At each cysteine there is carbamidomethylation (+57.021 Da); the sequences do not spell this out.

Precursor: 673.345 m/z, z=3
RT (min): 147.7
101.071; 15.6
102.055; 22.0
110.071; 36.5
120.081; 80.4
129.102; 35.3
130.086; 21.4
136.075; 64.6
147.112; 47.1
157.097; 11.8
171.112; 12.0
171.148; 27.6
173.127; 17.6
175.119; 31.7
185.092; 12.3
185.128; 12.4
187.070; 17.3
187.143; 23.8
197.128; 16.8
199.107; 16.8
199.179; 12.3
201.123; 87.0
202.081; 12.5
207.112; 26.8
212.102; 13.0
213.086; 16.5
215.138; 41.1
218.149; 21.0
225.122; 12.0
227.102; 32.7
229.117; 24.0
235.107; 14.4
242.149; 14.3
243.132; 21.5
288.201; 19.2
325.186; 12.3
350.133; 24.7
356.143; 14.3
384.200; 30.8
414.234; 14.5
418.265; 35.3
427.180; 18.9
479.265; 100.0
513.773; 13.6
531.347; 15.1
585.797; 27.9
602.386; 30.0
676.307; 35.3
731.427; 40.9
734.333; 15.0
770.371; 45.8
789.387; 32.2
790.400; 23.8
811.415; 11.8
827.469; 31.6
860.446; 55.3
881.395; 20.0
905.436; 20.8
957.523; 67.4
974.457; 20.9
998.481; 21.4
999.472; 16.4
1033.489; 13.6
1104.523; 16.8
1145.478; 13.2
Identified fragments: 147.112 = y1 +K, 218.149 = y2 +A, 418.265 = y4 +SL, 531.347 = y5 +I, 602.386 = y6 +A, 731.427 = y7 +E, 957.523 = y9 +PE, 479.265 = y9^2, 384.200 = b3 +VFH, 676.307 = b5 +YE, 789.387 = b6 +I, 129.102 = y1-H2O, 130.086 = y1-NH3, 201.123 = y2-NH3, 513.773 = y10-H2O^2, 157.097 = SP-CO internal, 185.092 = SP internal, 185.128 = IA internal, 199.107 = PE-CO internal, 202.081 = NS internal, 215.138 = EI-CO internal, 225.122 = EI-H2O internal, 227.102 = PE internal, 243.132 = EI internal, 356.143 = PEE internal, 427.180 = PEEA internal, 102.055 = E immonium, 110.071 = H immonium, 120.081 = F immonium, 136.075 = Y immonium
Interpretation: VFHYEIANSPEEAISLAK
ID confidence: 99%
Modified residues: none
Chemical formula: C92H140N22O29
Matched intensity: 59%
Bond coverage: 10 of 17
Neutral mass: 2017.013 Da
Residues the ladder does not order: V1-H3, Y4-E5, A7-S9, P10-E11, S15-L16

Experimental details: Species of origin: Homo sapiens. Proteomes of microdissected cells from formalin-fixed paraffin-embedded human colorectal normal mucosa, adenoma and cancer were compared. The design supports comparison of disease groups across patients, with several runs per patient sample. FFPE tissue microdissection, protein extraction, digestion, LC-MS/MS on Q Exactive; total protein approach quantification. Experimental condition: material: colorectal tissue, microdissected cells (FFPE); clinical group: cancer. Fragmentation by HCD.